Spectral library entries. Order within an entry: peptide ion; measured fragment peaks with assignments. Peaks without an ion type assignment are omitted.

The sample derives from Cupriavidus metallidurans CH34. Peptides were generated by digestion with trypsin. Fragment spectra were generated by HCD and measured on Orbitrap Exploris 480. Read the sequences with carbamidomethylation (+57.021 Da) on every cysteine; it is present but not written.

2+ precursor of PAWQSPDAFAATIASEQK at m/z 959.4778
159.091	100	W immonium
169.097	44	b2
213.086	16	int(PD)
284.125	13	int(PDA)
315.145	23	int(WQ)
355.175	38	b3
371.157	9	int(SPDA)
402.176	7	int(WQS)
483.231	24	b4
491.245	23	y4
552.254	8	b5-H2O
562.281	25	y5
570.267	28	b5
675.367	9	y6
776.417	14	y7
847.448	26	y8
918.484	19	y9
950.468	18	p-H2O^2+
950.961	24	p-NH3^2+
1136.589	11	y11
1348.674	62	y13
1418.658	10	y14-NH3
1435.711	36	y14
Certainty: 90%

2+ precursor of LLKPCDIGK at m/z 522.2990
129.102	100	y1-H2O
130.086	5	y1-NH3
143.118	2	int(IG-CO)
147.113	8	y1
171.113	1	int(IG)
186.123	3	y2-H2O
199.180	26	a2
204.134	11	y2
226.154	2	int(KP)
227.175	4	b2
230.095	1	int(PC-CO)
242.186	8	int(LK)
258.090	4	int(PC)
276.064	2	int(CD)
317.218	11	y3
345.167	4	y6^2+
373.117	20	int(PCD)
400.701	3	y7-NH3^2+
409.215	10	y7^2+
432.245	5	y4
465.757	1	y8^2+
486.200	12	int(PCDI)
501.211	5	int(KPCD)
543.223	3	int(PCDIG)
592.275	6	y5
671.316	5	y6-H2O
689.328	64	y6
727.380	3	b6
799.413	3	y7-H2O
817.422	20	y7
930.509	4	y8
Certainty: 99%

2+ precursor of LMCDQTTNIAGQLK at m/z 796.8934
186.087	14	int(GQ)
217.136	100	a2
245.131	23	b2
260.198	20	y2
276.064	33	int(CD)
404.125	36	int(CDQ)
405.162	16	b3
407.107	14	int(MCD)
414.236	16	y8-NH3^2+
445.278	58	y4
516.316	65	y5
629.401	21	y6
743.437	34	y7
844.482	46	y8
945.536	58	y9
1056.565	17	y10-NH3
1073.593	17	y10
1188.618	33	y11
1348.643	29	y12
Certainty: 99%